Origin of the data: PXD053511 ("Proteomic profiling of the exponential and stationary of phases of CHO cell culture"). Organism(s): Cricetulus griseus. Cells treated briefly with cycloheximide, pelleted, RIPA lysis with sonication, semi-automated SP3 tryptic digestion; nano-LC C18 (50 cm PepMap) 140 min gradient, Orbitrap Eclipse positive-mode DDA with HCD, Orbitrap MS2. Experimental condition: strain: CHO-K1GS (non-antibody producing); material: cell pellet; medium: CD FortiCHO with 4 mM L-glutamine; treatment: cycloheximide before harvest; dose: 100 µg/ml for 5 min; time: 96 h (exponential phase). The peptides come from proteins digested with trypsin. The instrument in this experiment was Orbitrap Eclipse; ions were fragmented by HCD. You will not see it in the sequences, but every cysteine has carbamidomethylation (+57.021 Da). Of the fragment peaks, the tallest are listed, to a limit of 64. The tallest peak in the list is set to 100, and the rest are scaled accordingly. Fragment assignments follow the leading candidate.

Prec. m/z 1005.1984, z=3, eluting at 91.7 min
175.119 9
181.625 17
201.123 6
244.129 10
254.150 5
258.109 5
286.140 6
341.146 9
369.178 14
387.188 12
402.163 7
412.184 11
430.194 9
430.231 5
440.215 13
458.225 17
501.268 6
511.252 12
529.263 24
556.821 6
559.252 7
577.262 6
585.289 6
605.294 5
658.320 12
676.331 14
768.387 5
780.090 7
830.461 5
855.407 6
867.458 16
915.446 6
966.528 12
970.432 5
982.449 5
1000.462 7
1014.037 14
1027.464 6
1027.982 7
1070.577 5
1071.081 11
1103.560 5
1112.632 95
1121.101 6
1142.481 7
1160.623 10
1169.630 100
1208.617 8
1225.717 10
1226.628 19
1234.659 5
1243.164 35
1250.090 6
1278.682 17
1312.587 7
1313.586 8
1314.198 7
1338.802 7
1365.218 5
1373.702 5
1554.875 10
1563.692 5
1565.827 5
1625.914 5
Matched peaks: 201.12 -> internal VT | 244.13 -> internal TAA | 286.14 -> b3 | 369.18 -> b4-H2O | 387.19 -> b4 | 402.16 -> internal GTDQ | 430.23 -> a5 | 440.22 -> b5-H2O | 458.23 -> b5 | 501.27 -> a6 | 511.25 -> b6-H2O | 529.26 -> b6 | 556.82 -> y10^2 | 585.29 -> internal PTLGTD | 658.32 -> b7-H2O | 676.33 -> b7 | 830.46 -> y7 | 1014.04 -> y19^2 | 1070.58 -> y20^2 | 1071.08 -> y20^2+i | 1112.63 -> y10 | 1121.10 -> y21^2 | 1160.62 -> y22-H2O^2 | 1169.63 -> y22^2 | 1225.72 -> y11 | 1234.66 -> y23-NH3^2 | 1243.16 -> y23^2 | 1278.68 -> y24^2 | 1314.20 -> y25^2 | 1338.80 -> y12 | 1554.88 -> y14 | 1625.91 -> y15
Call: ADVTAAFPTLGTDQASELIPGKEELNVVK
Confidence in the match: confident
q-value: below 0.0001